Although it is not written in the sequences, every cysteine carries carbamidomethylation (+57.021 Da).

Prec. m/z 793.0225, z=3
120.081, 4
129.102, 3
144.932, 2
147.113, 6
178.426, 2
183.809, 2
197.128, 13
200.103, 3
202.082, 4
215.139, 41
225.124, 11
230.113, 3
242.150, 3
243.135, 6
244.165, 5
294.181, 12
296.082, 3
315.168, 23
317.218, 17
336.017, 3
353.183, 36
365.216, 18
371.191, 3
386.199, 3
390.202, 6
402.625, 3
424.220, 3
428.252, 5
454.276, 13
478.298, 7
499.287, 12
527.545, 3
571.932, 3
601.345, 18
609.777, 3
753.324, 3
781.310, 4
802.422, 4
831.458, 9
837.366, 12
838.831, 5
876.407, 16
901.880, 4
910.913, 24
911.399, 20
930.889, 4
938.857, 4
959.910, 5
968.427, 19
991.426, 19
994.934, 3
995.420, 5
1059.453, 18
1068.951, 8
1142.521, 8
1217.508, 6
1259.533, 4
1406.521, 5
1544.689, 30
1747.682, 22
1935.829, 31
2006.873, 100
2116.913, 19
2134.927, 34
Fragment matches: 147.113 (y1) | 317.218 (y3) | 454.276 (y4) | 601.345 (y5) | 876.407 (y7) | 991.426 (y8) | 1217.508 (y10) | 1544.689 (y13) | 837.366 (y14++) | 910.913 (y15++) | 1935.829 (y16) | 968.427 (y16++) | 2006.873 (y17) | 2134.927 (y18) | 243.135 (b2) | 371.191 (b3) | 1059.453 (b18++) | 129.102 (y1-H2O) | 959.910 (y16-NH3++) | 994.934 (y17-H2O++) | 995.420 (y17-NH3++) | 2116.913 (y18-H2O) | 225.124 (b2-H2O) | 353.183 (b3-H2O) | 424.220 (b4-H2O) | 1142.521 (b10-H2O) | 215.139 (a2) | 200.103 (int. QA) | 242.150 (int. LQ) | 120.081 (Imm-F)
Proposed peptide: ELQADFEGRNPEDCDFHGIK
Est. probability: 0.99
Mods: only the fixed ones | Theoretical neutral mass: 2376.0441 Da | Mass error: +0.7 ppm | Matched intensity: 69% | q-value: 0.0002 | Order not shown by the fragments: E1-L2, G8-N10, P11-E12, C14-D15

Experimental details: Species listed for the study: Spodoptera frugiperda and Trichoplusia ni. Sample conditions: strain: High Five; material: cells; extract: tryptic peptides, high pH reversed-phase prefractionated; method: MaxQuant Andromeda peak list, HCD FTMS. Peptides were generated by digestion with trypsin. The peak lists were processed by MaxQuant, which moves fragments of known charge to their 1+ m/z.